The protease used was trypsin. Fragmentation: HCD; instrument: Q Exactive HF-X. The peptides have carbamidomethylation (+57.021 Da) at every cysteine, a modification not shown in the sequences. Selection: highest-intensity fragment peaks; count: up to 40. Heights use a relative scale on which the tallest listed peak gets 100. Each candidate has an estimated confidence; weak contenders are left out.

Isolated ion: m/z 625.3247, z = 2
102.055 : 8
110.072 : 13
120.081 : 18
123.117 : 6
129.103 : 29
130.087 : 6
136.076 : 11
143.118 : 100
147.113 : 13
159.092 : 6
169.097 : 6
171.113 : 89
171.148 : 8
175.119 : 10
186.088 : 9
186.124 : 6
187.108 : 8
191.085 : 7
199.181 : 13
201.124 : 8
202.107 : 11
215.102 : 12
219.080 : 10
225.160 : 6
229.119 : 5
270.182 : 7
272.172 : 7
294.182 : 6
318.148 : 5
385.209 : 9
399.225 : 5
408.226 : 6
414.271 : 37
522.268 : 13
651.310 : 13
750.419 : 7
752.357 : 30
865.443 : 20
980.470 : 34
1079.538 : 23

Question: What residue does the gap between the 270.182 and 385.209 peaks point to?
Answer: Spacing 115.027 -> aspartate (D), residue mass 115.027.

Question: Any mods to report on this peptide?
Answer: None to report.

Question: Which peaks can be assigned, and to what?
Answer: 102.055: imm E, 120.081: imm F, 129.103: y1-H2O, 130.087: y1-NH3, 143.118: a2, 147.113: y1, 171.113: b2, 187.108: int(VD-CO), 201.124: int(DL-CO), 215.102: int(VD), 229.119: int(DL), 270.182: b3, 294.182: y2, 385.209: b4, 408.226: y3, 522.268: y4, 651.310: y5, 752.357: y6, 865.443: y7, 980.470: y8, 1079.538: y9

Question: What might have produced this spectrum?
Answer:
- AVVDLTENNFK - 99%

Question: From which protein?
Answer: Thioredoxin domain-containing protein (Esi_1154_0001, D7FI16), residues 81 to 91.

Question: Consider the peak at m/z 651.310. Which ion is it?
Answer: The peak at m/z 651.310 comes from y5, that is, the last 5 residues (ENNFK), charge 1+.